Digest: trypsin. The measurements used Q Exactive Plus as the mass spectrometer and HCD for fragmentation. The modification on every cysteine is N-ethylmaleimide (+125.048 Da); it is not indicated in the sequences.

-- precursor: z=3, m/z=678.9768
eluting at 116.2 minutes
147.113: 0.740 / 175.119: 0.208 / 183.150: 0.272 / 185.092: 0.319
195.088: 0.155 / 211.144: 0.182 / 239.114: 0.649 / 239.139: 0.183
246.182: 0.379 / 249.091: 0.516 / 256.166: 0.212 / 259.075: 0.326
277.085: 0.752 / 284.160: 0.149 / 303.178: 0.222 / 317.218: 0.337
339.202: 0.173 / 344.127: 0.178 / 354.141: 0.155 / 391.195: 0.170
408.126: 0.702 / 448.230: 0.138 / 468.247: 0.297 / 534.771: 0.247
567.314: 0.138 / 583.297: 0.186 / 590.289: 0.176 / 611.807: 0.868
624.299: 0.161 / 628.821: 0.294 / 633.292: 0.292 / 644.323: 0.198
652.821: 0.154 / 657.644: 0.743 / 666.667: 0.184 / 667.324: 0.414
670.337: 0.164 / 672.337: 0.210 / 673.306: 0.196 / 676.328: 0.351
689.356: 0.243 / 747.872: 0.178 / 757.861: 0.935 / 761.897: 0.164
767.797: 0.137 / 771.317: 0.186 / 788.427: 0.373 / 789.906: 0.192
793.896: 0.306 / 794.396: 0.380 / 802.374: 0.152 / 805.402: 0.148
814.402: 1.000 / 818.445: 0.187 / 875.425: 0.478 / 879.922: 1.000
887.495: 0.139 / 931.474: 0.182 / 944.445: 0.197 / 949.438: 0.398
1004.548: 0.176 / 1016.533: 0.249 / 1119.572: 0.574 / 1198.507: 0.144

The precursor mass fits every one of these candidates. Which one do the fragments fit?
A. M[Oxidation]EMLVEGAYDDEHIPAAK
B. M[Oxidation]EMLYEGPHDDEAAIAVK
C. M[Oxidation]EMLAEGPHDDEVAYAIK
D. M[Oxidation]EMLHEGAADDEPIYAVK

M[Oxidation]EMLYEGPHDDEAAIAVK (B). The number of matched b and y ions is 7 for A, 15 for B, 8 for C and 9 for D.

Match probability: 99%
Peaks accounted for:
* 879.92 = y_16++
* 814.40 = y_15++
* 757.86 = y_14++
* 611.81 = y_12++
* 277.09 = b_2
* 657.64 = precursor-CH4SO+++
* 147.11 = y_1
* 408.13 = b_3
* 249.09 = a_2
* 667.32 = y_13-H2O++
* 246.18 = y_2
* 676.33 = y_13++
* 317.22 = y_3
* 259.08 = b_2-H2O
* 534.77 = y_10++
* 256.17 = internal AAI
* 944.45 = y_17++
* 673.31 = precursor-NH3+++
* 583.30 = y_11++
* 931.47 = y_9
* 344.13 = b_3-CH4SO
* 805.40 = y_15-H2O++
* 767.80 = b_13++